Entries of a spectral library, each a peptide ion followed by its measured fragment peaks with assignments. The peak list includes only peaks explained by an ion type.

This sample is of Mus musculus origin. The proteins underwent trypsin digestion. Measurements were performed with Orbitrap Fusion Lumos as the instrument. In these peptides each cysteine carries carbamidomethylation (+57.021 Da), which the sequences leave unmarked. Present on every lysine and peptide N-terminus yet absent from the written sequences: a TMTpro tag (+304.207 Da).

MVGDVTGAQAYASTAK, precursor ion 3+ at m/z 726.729
136.075	23	immonium Y
159.076	5	internal TG
172.108	5	internal AQ-CO
200.102	10	internal AQ
207.112	8	internal AY-CO
235.107	6	internal AY
305.214	20	tag ion
436.254	19	b1
451.319	51	y1
522.356	25	y2
535.322	17	b2
592.343	7	b3
623.404	15	y3
707.370	100	b4
710.435	25	y4
781.471	13	y5
806.438	50	b5
889.475	43	b6-H2O
907.486	34	b6
944.535	5	y6
946.497	51	b7-H2O
964.507	15	b7
1007.549	6	a8
1035.544	22	b8
1234.640	20	b10
P(correct): 99%

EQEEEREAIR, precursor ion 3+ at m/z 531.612
112.087	11	immonium R-NH3
158.092	21	y1-NH3
175.119	100	y1
271.176	9	y2-NH3
288.203	30	y2
305.214	29	tag ion
322.695	9	y5 2+
359.240	21	y3
387.217	9	y6 2+
406.262	9	a1
434.257	25	b1
488.283	20	y4
562.316	12	b2
627.357	11	y5-NH3
756.401	14	y6-NH3
885.443	16	y7-NH3
1014.485	9	y8-NH3
1142.542	12	y9-NH3
P(correct): 99%